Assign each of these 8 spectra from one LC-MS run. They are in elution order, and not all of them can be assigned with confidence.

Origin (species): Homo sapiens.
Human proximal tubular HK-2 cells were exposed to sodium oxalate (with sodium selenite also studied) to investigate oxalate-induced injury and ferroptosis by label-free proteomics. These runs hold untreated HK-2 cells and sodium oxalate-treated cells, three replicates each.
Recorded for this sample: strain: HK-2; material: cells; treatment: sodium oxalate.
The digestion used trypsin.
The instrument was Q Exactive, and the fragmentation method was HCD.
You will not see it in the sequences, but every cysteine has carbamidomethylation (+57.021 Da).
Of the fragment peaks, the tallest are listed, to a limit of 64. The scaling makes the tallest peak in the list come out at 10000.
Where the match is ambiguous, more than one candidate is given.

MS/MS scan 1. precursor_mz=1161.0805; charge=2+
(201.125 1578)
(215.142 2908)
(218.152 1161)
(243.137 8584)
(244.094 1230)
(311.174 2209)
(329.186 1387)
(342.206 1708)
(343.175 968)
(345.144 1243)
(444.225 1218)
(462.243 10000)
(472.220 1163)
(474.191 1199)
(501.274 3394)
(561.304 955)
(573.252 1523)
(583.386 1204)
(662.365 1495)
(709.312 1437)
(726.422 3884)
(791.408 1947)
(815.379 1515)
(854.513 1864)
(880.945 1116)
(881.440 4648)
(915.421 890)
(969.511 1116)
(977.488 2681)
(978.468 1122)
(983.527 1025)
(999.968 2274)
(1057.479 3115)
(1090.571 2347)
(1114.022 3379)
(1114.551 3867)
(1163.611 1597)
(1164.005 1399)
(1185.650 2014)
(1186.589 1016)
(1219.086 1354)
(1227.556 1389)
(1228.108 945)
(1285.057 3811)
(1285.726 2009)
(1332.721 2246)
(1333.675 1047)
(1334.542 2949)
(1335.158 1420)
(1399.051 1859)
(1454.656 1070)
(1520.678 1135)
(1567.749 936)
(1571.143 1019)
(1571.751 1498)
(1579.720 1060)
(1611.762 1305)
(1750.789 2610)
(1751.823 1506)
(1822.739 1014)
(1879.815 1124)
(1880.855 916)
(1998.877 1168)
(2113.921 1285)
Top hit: VTQLEGNSCEILWETVPSMK
Reliability: 99%
PTMs: only the fixed ones; Monoisotopic mass: 2320.1079 Da; Error: +16.6 ppm; Bond coverage: 9 of 19; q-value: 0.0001; From protein: Fibronectin type III domain-containing protein 3B (FNDC3B, Q53EP0)
Fragment annotation:
201.125	b(2)
311.174	b(3)-H2O
329.186	b(3)
444.225	y(4)-H2O
462.243	y(4)
561.304	y(5)
662.365	y(6)
791.408	y(7)
977.488	y(8)
1090.571	y(9)
1185.650	y(10)-H2O
1332.721	y(11)

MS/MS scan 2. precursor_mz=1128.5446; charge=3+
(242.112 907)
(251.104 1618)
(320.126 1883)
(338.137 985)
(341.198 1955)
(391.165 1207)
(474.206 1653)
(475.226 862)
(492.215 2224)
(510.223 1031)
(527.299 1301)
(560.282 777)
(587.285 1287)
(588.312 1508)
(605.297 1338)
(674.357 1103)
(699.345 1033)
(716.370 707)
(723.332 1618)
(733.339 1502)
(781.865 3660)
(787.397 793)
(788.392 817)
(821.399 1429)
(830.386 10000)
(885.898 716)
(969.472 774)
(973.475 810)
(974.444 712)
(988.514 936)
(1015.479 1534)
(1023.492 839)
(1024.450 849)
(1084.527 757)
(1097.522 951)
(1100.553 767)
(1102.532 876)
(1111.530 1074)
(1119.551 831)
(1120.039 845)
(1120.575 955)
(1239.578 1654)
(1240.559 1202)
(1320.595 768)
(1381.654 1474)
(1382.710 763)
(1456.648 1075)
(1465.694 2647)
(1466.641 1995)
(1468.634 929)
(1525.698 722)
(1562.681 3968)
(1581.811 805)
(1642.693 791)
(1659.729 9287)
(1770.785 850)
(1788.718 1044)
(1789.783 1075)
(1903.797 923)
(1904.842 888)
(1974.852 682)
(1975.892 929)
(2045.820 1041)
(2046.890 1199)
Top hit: SYSATIQAFQQIAADEPPPEGCNSFFSVHGK
Reliability: 90%
PTMs: only the fixed ones; Monoisotopic mass: 3382.5565 Da; Error: +16.4 ppm; Bond coverage: 14 of 30; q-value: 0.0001; From protein: UDP-glucose:glycoprotein glucosyltransferase 1 (UGGT1, Q9NYU2)
Fragment annotation:
251.104	b(2)
320.126	b(3)-H2O
338.137	b(3)
341.198	y(3)
391.165	b(4)-H2O
492.215	b(5)-H2O
510.223	b(5)
527.299	y(5)
605.297	b(6)-H2O
674.357	y(6)
733.339	y(13)++
781.865	y(14)++
830.386	y(15)++
885.898	y(16)-H2O++
969.472	b(9)
1097.522	b(10)
1239.578	y(11)
1562.681	y(14)
1659.729	y(15)
1770.785	y(16)-H2O
1903.797	y(17)
1974.852	y(18)

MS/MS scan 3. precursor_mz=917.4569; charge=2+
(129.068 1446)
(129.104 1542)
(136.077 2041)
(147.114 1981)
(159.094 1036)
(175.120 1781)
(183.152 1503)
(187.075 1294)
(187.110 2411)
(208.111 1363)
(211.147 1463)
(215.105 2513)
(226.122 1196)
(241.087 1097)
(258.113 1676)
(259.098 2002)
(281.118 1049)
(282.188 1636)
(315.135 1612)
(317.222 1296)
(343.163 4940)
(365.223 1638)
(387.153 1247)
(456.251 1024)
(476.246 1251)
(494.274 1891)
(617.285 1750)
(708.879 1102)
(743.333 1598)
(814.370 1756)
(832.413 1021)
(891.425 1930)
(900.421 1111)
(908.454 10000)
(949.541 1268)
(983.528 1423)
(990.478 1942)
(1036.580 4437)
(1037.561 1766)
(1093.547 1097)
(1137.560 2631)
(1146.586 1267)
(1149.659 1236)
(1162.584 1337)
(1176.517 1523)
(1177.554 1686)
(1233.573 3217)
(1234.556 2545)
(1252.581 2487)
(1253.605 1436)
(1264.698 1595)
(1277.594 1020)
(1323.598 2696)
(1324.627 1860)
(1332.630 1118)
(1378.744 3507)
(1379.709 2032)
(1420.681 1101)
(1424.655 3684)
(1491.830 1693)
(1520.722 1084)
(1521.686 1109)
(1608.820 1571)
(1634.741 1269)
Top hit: QPALTADFVNYYFER
Reliability: 90%
PTMs: none; Monoisotopic mass: 1832.8733 Da; Error: +14.1 ppm; Bond coverage: 8 of 14; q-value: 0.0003; From protein: PHD finger protein 14 (PHF14, O94880)
Fragment annotation:
136.077	imm. Y
175.120	y(1)
208.111	b(2)-H2O
226.122	b(2)
494.274	b(5)-NH3
891.425	y(6)
908.454	p-H2O++
990.478	y(7)
1137.560	y(8)
1234.556	y(9)-H2O
1252.581	y(9)
1323.598	y(10)
1424.655	y(11)
1520.722	y(12)-NH3

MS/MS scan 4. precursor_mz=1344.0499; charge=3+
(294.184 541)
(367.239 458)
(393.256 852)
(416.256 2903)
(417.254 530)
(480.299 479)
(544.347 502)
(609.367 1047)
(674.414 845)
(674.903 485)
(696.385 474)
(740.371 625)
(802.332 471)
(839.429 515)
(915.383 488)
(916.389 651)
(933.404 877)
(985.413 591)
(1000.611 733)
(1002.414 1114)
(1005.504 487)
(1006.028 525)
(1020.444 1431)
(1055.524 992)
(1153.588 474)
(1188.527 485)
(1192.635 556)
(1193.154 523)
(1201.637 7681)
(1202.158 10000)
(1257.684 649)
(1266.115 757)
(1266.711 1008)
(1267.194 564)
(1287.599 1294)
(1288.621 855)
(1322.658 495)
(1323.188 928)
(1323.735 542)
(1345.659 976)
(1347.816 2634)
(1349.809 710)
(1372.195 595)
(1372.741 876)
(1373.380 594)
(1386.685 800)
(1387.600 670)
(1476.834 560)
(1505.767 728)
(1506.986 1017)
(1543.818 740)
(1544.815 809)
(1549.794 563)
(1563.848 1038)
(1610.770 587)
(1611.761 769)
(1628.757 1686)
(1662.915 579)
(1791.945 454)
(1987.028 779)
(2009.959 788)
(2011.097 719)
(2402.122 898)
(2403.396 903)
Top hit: AFGPSETNESPAVVLEPPVVSMEVSEPHILETLKPATK
Reliability: 90%
PTMs: none; Monoisotopic mass: 4029.0657 Da; Error: +15.4 ppm; Bond coverage: 13 of 37; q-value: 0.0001; From protein: Protein SON (SON, P18583)
Fragment annotation:
294.184	int(PPV)
367.239	int(PAVV)
416.256	y(4)
544.347	y(5)
609.367	int(PAVVLE)
674.414	y(12)++
915.383	b(9)-H2O
916.389	b(9)-NH3
933.404	b(9)
1000.611	y(9)
1002.414	b(10)-H2O
1020.444	b(10)
1188.527	b(12)
1192.635	y(22)-H2O++
1193.154	y(22)-NH3++
1201.637	y(22)++
1257.684	y(23)-NH3++
1287.599	b(13)
1347.816	y(12)
1386.685	b(14)
1476.834	y(13)
1563.848	y(14)
1610.770	b(16)-H2O
1611.761	b(16)-NH3
1628.757	b(16)
1662.915	y(15)

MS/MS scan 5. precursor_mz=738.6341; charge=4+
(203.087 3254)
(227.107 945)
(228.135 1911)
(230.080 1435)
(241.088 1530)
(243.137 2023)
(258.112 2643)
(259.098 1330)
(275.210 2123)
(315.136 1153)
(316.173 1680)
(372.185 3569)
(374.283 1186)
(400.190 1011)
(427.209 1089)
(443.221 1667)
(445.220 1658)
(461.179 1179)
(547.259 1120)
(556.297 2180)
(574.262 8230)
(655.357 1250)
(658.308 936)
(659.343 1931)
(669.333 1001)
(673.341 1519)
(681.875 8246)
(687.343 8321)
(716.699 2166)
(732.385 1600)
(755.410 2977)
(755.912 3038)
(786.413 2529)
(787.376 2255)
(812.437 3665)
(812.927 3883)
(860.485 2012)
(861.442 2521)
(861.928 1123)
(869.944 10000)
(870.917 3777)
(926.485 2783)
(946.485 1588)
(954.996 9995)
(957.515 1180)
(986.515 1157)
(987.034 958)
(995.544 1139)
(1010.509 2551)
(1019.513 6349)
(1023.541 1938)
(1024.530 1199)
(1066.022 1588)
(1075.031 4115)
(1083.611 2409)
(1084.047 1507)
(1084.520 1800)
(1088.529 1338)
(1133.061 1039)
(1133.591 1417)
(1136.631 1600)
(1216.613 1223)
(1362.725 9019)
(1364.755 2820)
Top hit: QEGWQLAASRFQGTLYLSEVETPNAR
Reliability: 60%
Fragment annotation:
258.112	b(2)
315.136	b(3)
669.333	y(6)-H2O
687.343	y(6)
786.413	y(7)
1010.509	b(18)-NH3++
1075.031	b(19)-NH3++
1133.061	b(20)++

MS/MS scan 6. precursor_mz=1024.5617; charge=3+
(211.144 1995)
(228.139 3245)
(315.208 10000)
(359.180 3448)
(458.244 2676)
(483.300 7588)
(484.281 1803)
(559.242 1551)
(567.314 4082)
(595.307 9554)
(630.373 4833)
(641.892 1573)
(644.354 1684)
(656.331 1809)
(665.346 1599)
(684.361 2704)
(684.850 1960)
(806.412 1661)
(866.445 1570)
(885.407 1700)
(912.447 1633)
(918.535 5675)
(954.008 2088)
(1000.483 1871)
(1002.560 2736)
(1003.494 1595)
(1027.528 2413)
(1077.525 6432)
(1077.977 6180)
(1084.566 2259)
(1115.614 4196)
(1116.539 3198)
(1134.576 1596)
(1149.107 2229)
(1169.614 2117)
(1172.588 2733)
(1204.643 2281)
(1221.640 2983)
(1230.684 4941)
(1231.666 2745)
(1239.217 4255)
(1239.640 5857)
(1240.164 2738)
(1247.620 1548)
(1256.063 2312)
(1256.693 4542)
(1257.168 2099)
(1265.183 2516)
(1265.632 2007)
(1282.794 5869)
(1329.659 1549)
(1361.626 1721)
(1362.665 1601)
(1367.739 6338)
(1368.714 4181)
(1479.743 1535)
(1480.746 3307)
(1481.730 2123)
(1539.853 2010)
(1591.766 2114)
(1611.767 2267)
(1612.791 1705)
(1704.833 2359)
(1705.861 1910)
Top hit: GVAMVHPLLPGSSTIMIHDLCLVFPAPAK
Reliability: 90%
PTMs: only the fixed ones; Monoisotopic mass: 3070.6170 Da; Error: +15.0 ppm; Bond coverage: 13 of 28; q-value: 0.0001; From protein: Nuclear pore membrane glycoprotein 210 (NUP210, Q8TEM1)
Fragment annotation:
228.139	b(3)
315.208	y(3)
359.180	b(4)
458.244	b(5)
483.300	y(5)
567.314	a(6)
595.307	b(6)
630.373	y(6)
665.346	b(14)-H2O++
684.361	y(12)++
806.412	y(14)++
918.535	b(9)
1002.560	y(9)
1115.614	y(10)
1221.640	b(23)++
1230.684	y(11)
1367.739	y(12)

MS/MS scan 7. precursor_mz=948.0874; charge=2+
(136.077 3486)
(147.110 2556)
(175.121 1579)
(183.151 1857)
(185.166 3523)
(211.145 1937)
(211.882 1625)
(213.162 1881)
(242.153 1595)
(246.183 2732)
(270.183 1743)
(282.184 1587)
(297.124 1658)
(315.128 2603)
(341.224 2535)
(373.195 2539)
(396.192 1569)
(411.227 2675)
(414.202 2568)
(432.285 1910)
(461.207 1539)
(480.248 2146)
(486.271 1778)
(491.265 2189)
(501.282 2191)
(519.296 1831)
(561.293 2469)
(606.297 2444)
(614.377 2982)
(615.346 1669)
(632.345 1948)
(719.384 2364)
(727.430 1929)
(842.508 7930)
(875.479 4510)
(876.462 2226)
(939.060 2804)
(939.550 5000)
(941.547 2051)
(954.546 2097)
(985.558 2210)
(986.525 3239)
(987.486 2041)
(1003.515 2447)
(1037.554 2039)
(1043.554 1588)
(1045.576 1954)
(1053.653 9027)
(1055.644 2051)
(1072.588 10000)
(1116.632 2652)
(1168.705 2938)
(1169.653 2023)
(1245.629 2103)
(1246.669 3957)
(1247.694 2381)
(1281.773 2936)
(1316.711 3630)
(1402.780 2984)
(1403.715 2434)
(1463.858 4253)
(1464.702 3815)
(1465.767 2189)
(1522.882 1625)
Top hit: KPFGAILNLVPLAESVVK
Reliability: 90%
PTMs: none; Monoisotopic mass: 1894.1292 Da; Error: +16.4 ppm; Bond coverage: 7 of 17; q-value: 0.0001; From protein: Thymidine kinase, cytosolic (TK1, P04183)
Fragment annotation:
147.110	y(1)
242.153	int(GAI)
246.183	y(2)
282.184	int(PLA)
411.227	int(PLAE)
432.285	y(4)
486.271	int(PFGAI)
501.282	b(5)
614.377	b(6)
615.346	y(6)-NH3
727.430	y(7)-H2O
842.508	y(8)
939.060	p-H2O++
939.550	p-NH3++
1053.653	b(10)
1168.705	y(11)
1281.773	y(12)
1463.858	b(14)

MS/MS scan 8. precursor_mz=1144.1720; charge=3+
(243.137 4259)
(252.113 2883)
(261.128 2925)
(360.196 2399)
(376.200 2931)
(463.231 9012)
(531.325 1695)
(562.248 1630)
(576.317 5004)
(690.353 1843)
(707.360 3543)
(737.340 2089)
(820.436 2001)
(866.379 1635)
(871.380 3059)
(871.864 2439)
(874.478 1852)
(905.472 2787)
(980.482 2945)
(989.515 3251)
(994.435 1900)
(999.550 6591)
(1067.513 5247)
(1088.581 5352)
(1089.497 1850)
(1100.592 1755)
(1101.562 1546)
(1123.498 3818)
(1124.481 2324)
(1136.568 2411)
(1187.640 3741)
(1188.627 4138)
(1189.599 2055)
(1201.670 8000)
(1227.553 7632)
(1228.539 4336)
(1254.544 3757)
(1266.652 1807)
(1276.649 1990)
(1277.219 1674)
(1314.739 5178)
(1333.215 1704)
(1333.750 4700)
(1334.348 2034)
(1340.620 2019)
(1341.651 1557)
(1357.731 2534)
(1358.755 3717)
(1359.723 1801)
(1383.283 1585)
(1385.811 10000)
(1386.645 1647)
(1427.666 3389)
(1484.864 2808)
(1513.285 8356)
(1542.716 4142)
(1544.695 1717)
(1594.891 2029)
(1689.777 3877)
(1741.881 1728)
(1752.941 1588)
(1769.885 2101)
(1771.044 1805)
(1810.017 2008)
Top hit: HNPSTAEEQEMMENLFDSLCSCLMLSSNR
Reliability: 90%
PTMs: only the fixed ones; Monoisotopic mass: 3429.4404 Da; Error: +15.7 ppm; Bond coverage: 16 of 28; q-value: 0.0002; From protein: Beta-catenin-like protein 1 (CTNNBL1, Q8WYA6)
Fragment annotation:
252.113	b(2)
376.200	y(3)
463.231	y(4)
562.248	b(10)++
576.317	y(5)
707.360	y(6)
737.340	b(7)
820.436	y(7)
866.379	b(8)
871.380	b(15)++
980.482	y(8)
994.435	b(9)
1067.513	y(9)
1227.553	y(10)
1340.620	y(11)
1427.666	y(12)
1689.777	y(14)
Probable second peptide in the scan: EIYPYVIQELRPTLNELGISTPEELGLDKV (3+, m/z 1143.63): b(2) 243.137, y(5) 531.325, y(9) 999.550, y(10) 1100.592, y(13) 1357.731